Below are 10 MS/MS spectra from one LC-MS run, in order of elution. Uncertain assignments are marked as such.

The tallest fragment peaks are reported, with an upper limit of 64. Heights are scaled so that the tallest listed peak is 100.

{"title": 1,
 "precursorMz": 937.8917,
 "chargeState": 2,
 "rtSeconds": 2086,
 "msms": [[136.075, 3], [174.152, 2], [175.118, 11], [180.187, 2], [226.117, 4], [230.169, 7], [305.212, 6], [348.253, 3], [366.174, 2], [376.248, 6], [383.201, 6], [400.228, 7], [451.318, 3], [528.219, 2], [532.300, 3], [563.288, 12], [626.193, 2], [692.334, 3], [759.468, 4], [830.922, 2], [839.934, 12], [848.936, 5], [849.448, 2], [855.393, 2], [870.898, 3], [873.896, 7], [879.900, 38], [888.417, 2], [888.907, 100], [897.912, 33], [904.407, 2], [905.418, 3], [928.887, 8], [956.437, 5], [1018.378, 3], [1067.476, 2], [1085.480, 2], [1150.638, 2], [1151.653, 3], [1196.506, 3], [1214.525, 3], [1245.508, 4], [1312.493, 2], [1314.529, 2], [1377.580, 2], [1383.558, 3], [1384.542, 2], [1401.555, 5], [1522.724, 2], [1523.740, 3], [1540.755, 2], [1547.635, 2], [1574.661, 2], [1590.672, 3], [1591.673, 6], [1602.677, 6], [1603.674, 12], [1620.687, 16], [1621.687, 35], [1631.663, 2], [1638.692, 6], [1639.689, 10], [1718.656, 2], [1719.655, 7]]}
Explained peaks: 175.118 y1 | 400.228 y3 | 563.288 y4 | 692.334 y5 | 855.393 y6 | 956.437 y7 | 1085.480 y8 | 1245.508 y9 | 376.248 b1 | 1312.493 b8 | 383.201 y3-NH3 | 1067.476 y8-H2O | 1314.529 y10-H3PO4 | 1401.555 y11-H3PO4 | 532.300 b3-H3PO4 | 1214.525 b8-H3PO4 | 1377.580 b9-H3PO4 | 1602.677 b11-H3PO4 | 348.253 a1 | 888.907 parent-H3PO4^2+ | 928.887 parent-H2O^2+ | 226.117 int. PQ | 136.075 immonium Y | 305.212 whole tag
First choice: [+304.2071]-ASS[+79.9663]C[+57.0215]ETYEYPQR
P(correct): 80%
Next best: [+304.2071]-AS[+79.9663]SC[+57.0215]ETYEYPQR [15%]
Too few site-determining ions to place the modification firmly.
Protein: GRB2-associated-binding protein 2 (GAB2, Q9UQC2); Position in protein: 403-414; Organism: Homo sapiens

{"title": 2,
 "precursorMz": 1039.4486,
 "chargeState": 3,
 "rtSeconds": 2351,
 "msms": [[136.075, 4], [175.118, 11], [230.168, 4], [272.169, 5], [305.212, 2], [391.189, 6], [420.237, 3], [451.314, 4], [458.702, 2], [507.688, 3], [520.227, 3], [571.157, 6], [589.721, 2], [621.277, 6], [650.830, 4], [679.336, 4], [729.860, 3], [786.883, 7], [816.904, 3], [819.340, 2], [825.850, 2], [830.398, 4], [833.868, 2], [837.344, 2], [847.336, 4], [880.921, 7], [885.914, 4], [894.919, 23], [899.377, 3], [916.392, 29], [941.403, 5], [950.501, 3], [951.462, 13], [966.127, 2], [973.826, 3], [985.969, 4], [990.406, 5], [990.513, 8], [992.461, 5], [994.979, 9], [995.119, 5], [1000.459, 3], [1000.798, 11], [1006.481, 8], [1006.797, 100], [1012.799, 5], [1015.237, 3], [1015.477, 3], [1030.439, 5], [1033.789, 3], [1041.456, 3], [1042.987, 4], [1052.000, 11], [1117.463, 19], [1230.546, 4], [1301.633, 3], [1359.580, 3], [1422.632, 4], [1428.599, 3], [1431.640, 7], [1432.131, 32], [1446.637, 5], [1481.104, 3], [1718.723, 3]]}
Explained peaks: 175.118 y1 | 391.189 y3 | 520.227 y4 | 621.277 y5 | 507.688 y8^2+ | 650.830 b9^2+ | 679.336 b10^2+ | 729.860 b11^2+ | 786.883 b12^2+ | 830.398 b13^2+ | 894.919 b14^2+ | 951.462 b15^2+ | 994.979 b16^2+ | 1052.000 b17^2+ | 819.340 y7-H3PO4 | 916.392 y8-H3PO4 | 458.702 y8-H3PO4^2+ | 1030.439 y9-H3PO4 | 1117.463 y10-H3PO4 | 1230.546 y11-H3PO4 | 1359.580 y12-H3PO4 | 1446.637 y13-H3PO4 | 1718.723 y16-H3PO4 | 941.403 y17-H3PO4^2+ | 885.914 b14-H2O^2+ | 985.969 b16-H2O^2+ | 1042.987 b17-H2O^2+ | 1422.632 b24-H3PO4^2+ | 1006.797 parent-H3PO4^3+ | 1033.789 parent-NH3^3+ | 136.075 immonium Y | 305.212 whole tag
First choice: [+304.2071]-RGPNYTSGYGTNSELSNPS[+79.9663]ETESER
P(correct): 98%
Next best: none
Matched intensity: 66%

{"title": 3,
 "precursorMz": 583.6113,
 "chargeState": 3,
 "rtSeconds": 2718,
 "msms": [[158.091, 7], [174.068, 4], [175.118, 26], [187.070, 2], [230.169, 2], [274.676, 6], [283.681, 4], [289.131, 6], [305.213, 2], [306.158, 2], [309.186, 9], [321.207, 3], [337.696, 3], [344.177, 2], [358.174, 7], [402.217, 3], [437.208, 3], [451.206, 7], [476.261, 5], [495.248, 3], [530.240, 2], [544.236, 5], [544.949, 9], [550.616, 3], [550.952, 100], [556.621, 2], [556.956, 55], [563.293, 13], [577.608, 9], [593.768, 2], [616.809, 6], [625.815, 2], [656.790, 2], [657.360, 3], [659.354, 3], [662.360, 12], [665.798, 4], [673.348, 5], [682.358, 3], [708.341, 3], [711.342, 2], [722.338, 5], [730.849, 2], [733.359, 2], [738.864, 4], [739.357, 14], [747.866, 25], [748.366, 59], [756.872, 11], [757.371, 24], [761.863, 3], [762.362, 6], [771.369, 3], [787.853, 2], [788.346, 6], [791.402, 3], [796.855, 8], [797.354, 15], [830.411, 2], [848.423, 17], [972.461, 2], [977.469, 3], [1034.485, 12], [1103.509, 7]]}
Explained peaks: 175.118 y1 | 306.158 y2 | 476.261 y4 | 563.293 y5 | 662.360 y6 | 791.402 y7 | 848.423 y8 | 977.469 y9 | 1034.485 y10 | 274.676 b2^2+ | 358.174 b3^2+ | 451.206 b5^2+ | 544.236 b7^2+ | 593.768 b8^2+ | 665.798 b10^2+ | 722.338 b11^2+ | 787.853 b12^2+ | 158.091 y1-NH3 | 289.131 y2-NH3 | 402.217 y3-NH3 | 830.411 y8-H2O | 1103.509 y11-H3PO4 | 309.186 b3-H3PO4^2+ | 337.696 b4-H3PO4^2+ | 495.248 b7-H3PO4^2+ | 616.809 b10-H3PO4^2+ | 656.790 b10-H2O^2+ | 673.348 b11-H3PO4^2+ | 738.864 b12-H3PO4^2+ | 550.952 parent-H3PO4^3+ | 577.608 parent-H2O^3+ | 187.070 int. GE | 305.213 whole tag
First choice: [+304.2071]-SRS[+79.9663]GEGEVSGLMR
P(correct): 95%
Next best: [+304.2071]-S[+79.9663]RSGEGEVSGLMR [5%]
Too few site-determining ions to place the modification firmly.
Matched intensity: 52%; Protein: Transcription intermediary factor 1-beta (TRIM28, Q13263); Position in protein: 471-483; Organism: Homo sapiens

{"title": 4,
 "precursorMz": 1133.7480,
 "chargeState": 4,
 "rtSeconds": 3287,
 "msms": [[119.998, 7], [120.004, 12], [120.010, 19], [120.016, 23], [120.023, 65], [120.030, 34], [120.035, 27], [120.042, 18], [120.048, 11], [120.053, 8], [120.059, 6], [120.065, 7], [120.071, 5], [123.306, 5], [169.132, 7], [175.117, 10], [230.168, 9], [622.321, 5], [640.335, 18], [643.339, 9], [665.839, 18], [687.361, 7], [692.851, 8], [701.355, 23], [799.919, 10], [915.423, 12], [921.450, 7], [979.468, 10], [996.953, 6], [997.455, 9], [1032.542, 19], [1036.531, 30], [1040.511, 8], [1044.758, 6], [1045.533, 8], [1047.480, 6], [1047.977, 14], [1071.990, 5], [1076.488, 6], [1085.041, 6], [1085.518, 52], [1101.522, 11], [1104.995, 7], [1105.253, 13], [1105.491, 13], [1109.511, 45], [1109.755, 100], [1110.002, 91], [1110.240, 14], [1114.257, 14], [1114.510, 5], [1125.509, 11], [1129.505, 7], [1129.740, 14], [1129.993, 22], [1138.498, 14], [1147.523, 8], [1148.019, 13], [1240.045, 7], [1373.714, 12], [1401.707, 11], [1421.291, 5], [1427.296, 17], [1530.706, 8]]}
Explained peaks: 175.117 y1 | 643.339 y8^2+ | 915.423 y13^2+ | 996.953 y14^2+ | 1047.480 y15^2+ | 1147.523 y17^2+ | 622.321 b10^2+ | 665.839 b11^2+ | 1401.707 b12 | 701.355 b12^2+ | 921.450 b16^2+ | 1373.714 a12 | 997.455 y14^2+ M+1 | 1047.977 y15^2+ M+1 | 1148.019 y17^2+ M+1
First choice: [+304.2071]-REPGGWGAGASAPVEDDS[+79.9663]DAETYGEENDEQGNYSK[+304.2071]R
P(correct): 85%
Next best: other [15%]
Matched intensity: 16%; Protein: Cell death regulator Aven (AVEN, Q9NQS1); Position in protein: 77-112; Organism: Homo sapiens

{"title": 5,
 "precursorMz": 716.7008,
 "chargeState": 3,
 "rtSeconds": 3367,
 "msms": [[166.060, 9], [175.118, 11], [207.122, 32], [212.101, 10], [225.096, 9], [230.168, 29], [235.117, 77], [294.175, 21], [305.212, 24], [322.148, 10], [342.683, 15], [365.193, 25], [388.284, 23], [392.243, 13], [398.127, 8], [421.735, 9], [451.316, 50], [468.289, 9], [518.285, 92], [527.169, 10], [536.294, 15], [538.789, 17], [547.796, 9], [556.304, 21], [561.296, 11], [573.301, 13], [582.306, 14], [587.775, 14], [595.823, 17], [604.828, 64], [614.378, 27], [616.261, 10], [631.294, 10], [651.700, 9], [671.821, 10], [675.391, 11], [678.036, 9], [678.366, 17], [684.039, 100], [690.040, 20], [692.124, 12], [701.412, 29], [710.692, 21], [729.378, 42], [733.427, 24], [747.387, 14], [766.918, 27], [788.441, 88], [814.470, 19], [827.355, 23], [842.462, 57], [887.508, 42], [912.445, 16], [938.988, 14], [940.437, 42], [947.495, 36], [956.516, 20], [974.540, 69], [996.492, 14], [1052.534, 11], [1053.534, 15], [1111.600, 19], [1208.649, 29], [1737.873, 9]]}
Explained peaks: 451.316 y1 | 614.378 y2 | 701.412 y3 | 788.441 y4 | 887.508 y5 | 974.540 y6 | 1111.600 y7 | 556.304 y7^2+ | 1208.649 y8 | 604.828 y8^2+ | 766.918 y11^2+ | 392.243 b1 | 616.261 b3 | 827.355 b5 | 940.437 b6 | 587.775 b8^2+ | 631.294 b9^2+ | 595.823 y8-H2O^2+ | 518.285 b3-H3PO4 | 729.378 b5-H3PO4 | 842.462 b6-H3PO4 | 538.789 b8-H3PO4^2+ | 582.306 b9-H3PO4^2+ | 671.821 b10-H2O^2+ | 912.445 a6 | 684.039 parent-H3PO4^3+ | 710.692 parent-H2O^3+ | 207.122 int. PH-CO | 212.101 int. PN | 225.096 int. HS | 235.117 int. PH | 322.148 int. PHS | 305.212 whole tag
First choice: [+304.2071]-SGS[+79.9663]PNLPHSVSSYK[+304.2071]
P(correct): 98%
Next best: none
Matched intensity: 71%; Protein: RNA-binding protein 20 (RBM20, Q5T481); Position in protein: 740-753; Organism: Homo sapiens

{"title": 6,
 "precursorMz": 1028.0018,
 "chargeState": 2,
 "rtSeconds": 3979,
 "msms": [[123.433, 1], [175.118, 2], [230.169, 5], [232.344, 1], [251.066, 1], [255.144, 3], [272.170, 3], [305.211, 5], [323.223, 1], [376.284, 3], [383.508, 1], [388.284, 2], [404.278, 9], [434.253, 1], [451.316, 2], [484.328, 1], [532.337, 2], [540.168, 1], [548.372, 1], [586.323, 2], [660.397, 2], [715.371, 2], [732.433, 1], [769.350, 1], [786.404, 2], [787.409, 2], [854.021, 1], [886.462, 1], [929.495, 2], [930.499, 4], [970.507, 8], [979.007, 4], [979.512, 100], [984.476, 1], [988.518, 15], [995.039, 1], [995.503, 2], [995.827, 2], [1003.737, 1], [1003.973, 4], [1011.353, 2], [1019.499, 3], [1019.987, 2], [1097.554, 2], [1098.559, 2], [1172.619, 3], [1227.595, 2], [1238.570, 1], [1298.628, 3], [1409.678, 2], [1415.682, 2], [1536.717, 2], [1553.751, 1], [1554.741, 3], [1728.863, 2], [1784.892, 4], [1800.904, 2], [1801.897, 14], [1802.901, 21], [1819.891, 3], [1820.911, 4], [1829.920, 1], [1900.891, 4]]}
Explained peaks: 175.118 y1 | 272.170 y2 | 586.323 y5 | 715.371 y6 | 786.404 y7 | 404.278 b1 | 532.337 b2 | 660.397 b3 | 255.144 y2-NH3 | 1097.554 y10-H3PO4 | 1553.751 y14-H3PO4 | 929.495 b6-H3PO4 | 376.284 a1 | 979.007 parent-H3PO4^2+ | 1019.499 parent-NH3^2+ | 305.211 whole tag | 1098.559 y10-H3PO4 M+1
First choice: [+304.2071]-VQQAES[+79.9663]LEAESNLPR
P(correct): 90%
Next best: none
Matched intensity: 17%

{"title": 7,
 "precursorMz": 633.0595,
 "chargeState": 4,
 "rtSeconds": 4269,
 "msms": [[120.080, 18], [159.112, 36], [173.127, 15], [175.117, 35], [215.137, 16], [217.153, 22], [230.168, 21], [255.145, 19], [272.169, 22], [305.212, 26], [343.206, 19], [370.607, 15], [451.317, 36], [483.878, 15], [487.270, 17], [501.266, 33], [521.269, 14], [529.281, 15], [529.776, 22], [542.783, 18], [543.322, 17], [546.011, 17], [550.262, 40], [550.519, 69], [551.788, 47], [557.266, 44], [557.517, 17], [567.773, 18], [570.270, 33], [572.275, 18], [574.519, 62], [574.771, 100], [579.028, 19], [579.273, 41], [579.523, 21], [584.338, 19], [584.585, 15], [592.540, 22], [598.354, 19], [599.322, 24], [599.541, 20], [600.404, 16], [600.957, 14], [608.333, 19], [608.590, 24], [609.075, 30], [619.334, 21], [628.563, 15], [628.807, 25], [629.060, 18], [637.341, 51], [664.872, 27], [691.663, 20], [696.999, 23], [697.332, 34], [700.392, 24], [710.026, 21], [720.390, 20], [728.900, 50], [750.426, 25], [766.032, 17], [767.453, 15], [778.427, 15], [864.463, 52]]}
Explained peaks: 217.153 y2 | 637.341 b4 | 750.426 b5 | 864.463 b6 | 501.266 b7^2+ | 551.788 b8^2+ | 608.333 b9^2+ | 664.872 b10^2+ | 700.392 b11^2+ | 728.900 b12^2+ | 778.427 b13^2+ | 696.999 b17^3+ | 619.334 b4-H2O | 542.783 b8-H2O^2+ | 599.322 b9-H2O^2+ | 720.390 b12-NH3^2+ | 628.563 parent-H2O^4+ | 628.807 parent-NH3^4+ | 305.212 whole tag | 629.060 parent-NH3^4+ M+1 | 697.332 b17^3+ M+1
First choice: [+304.2071]-SASSLNHTILAGVHS[+79.9663]NDHSVV
P(correct): 60%
Next best: [+304.2071]-SASSLNHTILAGVHSNDHS[+79.9663]VV [40%]
Too few site-determining ions to place the modification firmly.

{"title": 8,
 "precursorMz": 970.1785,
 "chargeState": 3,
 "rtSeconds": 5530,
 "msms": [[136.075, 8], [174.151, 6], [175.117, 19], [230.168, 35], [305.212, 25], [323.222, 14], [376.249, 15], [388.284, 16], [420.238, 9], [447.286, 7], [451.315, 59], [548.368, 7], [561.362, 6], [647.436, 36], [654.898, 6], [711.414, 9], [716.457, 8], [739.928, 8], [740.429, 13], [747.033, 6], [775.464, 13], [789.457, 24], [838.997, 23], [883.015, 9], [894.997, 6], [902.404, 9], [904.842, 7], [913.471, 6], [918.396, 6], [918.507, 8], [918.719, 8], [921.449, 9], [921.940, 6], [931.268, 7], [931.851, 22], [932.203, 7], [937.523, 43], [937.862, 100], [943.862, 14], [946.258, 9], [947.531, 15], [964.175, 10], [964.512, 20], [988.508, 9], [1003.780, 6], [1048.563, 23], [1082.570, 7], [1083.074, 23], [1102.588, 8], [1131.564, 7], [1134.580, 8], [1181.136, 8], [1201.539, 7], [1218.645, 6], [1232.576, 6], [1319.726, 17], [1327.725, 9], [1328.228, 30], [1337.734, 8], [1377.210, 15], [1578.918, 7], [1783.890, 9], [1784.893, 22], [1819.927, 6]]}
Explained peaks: 451.315 y1 | 647.436 y3 | 1232.576 y8 | 376.249 b1 | 447.286 b2 | 561.362 b5^2+ | 711.414 b7^2+ | 739.928 b8^2+ | 789.457 b9^2+ | 838.997 b10^2+ | 1131.564 b15^2+ | 716.457 y4-H3PO4 | 918.507 y6-H3PO4 | 1134.580 y8-H3PO4 | 1082.570 b15-H3PO4^2+ | 937.523 parent-H3PO4^3+ | 964.175 parent-H2O^3+ | 964.512 parent-NH3^3+ | 305.212 whole tag | 740.429 b8^2+ M+1 | 937.862 parent-H3PO4^3+ M+1
First choice: [+304.2071]-AALK[+304.2071]EWNGVVSESDS[+79.9663]PVK[+304.2071]
P(correct): 90%
Next best: [+304.2071]-AALK[+304.2071]EWNGVVSES[+79.9663]DSPVK[+304.2071] [10%]
Too few site-determining ions to place the modification firmly.
Matched intensity: 47%; Protein: DNA ligase 1 (LIG1, P18858); Position in protein: 37-54; Organism: Homo sapiens

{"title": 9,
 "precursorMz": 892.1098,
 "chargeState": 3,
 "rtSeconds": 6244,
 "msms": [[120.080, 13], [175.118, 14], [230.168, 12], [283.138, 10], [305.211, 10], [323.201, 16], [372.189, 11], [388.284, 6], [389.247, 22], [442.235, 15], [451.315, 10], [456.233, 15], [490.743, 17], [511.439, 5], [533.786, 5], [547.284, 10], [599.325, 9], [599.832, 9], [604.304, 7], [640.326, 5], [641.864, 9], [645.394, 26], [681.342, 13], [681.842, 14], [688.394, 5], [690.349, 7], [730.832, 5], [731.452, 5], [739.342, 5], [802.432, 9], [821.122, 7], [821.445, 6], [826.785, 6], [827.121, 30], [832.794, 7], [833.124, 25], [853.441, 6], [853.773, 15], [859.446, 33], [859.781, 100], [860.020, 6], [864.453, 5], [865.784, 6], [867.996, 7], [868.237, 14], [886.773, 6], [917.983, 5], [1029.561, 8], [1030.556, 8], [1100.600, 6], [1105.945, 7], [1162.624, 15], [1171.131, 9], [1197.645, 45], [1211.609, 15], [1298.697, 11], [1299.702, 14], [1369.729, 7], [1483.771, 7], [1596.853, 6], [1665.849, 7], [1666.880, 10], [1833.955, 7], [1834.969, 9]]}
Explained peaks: 175.118 y1 | 389.247 y3 | 688.394 y6 | 802.432 y7 | 1029.561 y9 | 1100.600 y10 | 1197.645 y11 | 599.325 y11^2+ | 1298.697 y12 | 1369.729 y13 | 1483.771 y14 | 1596.853 y15 | 372.189 b3^2+ | 456.233 b5^2+ | 739.342 b10^2+ | 1833.955 y18-H3PO4 | 645.394 b3-H3PO4 | 323.201 b3-H3PO4^2+ | 490.743 b6-H3PO4^2+ | 547.284 b7-H3PO4^2+ | 604.304 b8-H3PO4^2+ | 690.349 b10-H3PO4^2+ | 859.446 parent-H3PO4^3+ | 283.138 int. PAN | 305.211 whole tag | 599.832 y11^2+ M+1 | 1030.556 y9 M+1 | 1299.702 y12 M+1 | 1834.969 y18-H3PO4 M+1
First choice: [+304.2071]-TRT[+79.9663]PAS[+79.9663]INATPANINLADLTR
P(correct): 75%
Next best: [+304.2071]-T[+79.9663]RTPAS[+79.9663]INATPANINLADLTR [25%]
Too few site-determining ions to place the modification firmly.

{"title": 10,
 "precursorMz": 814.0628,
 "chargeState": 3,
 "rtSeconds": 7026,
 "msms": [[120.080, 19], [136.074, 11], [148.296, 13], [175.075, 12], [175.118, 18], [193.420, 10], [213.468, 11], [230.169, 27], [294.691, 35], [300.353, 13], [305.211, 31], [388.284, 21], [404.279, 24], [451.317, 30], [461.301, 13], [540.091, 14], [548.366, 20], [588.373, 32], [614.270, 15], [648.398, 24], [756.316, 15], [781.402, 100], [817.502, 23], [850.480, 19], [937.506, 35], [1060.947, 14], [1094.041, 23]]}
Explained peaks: 451.317 y1 | 588.373 y2 | 294.691 y2^2+ | 404.279 b1 | 648.398 b3 | 850.480 b5 | 937.506 b6 | 781.402 parent-H3PO4^3+ | 136.074 immonium Y | 305.211 whole tag
First choice: [+304.2071]-VMLMASPS[+79.9663]MEDLYHK[+304.2071]
P(correct): 55%
Next best: [+304.2071]-VMLMASPSMEDLY[+79.9663]HK[+304.2071] [25%]; [+304.2071]-VMLMAS[+79.9663]PSMEDLYHK[+304.2071] [10%]
Too few site-determining ions to place the modification firmly.

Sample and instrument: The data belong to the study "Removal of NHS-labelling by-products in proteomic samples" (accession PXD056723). Species in the dataset: Homo sapiens and Bos taurus. Conditions of this sample: strain: Expi293; material: cell line tryptic peptides; treatment: pooled quench conditions; extract: phosphopeptide enriched (Zr IMAC); pooled channels: Tris, hydroxylamine, methylamine quench. The enzyme used for digestion was trypsin. These are HCD spectra acquired on Orbitrap Ascend.